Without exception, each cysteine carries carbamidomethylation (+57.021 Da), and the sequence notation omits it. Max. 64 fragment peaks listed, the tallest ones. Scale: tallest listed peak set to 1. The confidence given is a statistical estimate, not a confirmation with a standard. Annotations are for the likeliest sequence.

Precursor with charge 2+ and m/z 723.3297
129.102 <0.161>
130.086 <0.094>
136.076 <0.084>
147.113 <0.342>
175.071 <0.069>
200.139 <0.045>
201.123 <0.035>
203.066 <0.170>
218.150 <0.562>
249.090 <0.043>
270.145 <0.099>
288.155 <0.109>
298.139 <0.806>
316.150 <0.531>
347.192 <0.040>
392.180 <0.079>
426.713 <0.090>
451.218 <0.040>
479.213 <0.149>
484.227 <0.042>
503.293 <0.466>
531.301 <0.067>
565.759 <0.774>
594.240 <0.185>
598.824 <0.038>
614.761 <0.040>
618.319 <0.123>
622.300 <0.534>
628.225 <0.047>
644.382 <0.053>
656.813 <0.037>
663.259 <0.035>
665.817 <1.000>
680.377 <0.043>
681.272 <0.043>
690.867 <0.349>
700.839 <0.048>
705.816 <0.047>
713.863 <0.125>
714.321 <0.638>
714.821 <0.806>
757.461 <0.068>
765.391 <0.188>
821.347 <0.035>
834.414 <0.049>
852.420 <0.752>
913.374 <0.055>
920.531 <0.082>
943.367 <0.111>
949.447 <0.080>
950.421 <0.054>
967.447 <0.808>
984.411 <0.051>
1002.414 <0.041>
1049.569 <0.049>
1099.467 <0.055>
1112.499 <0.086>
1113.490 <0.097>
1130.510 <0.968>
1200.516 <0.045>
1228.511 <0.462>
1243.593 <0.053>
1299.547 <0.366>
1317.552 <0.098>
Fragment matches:
* 665.82 = y11(2+)
* 1130.51 = y9
* 967.45 = y8
* 298.14 = b3-18
* 714.82 = precursor-17(2+)
* 565.76 = y9(2+)
* 852.42 = y7
* 714.32 = precursor-18(2+)
* 218.15 = y2
* 622.30 = y10(2+)
* 316.15 = b3
* 503.29 = y4
* 1228.51 = b10
* 1299.55 = b11
* 147.11 = y1
* 765.39 = y6
* 594.24 = b5
* 203.07 = b2
* 129.10 = y1-18
* 479.21 = b4
* 618.32 = y5
* 943.37 = b8
* 288.16 = a3
* 1113.49 = y9-17
* 130.09 = y1-17
* 426.71 = y7(2+)
* 1112.50 = y9-18
* 136.08 = imm. Y
* 392.18 = internal IYD
* 175.07 = a2
* 1099.47 = b9
* 950.42 = y8-17
* 1243.59 = y10
* 834.41 = y7-18
* 1200.52 = a10
* 200.14 = y2-18
* 681.27 = b6
* 484.23 = y8(2+)
* 347.19 = y3
* 451.22 = a4
* 614.76 = b10(2+)
* 656.81 = y11-18(2+)
* 201.12 = y2-17
* 663.26 = b6-18
Top candidate: DSIYDSFDREAK
Estimated probability: 99%
Lower-ranked matches: none found
Modified residues: none | Molecular formula: C62H92N16O24 | Cleavages seen: 11 of 11 | Observed mass: 1444.645 Da | Residues the ladder does not order: none

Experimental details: Sample conditions: run type: standard. Fragment ions were generated by HCD. Material: synthetic peptides.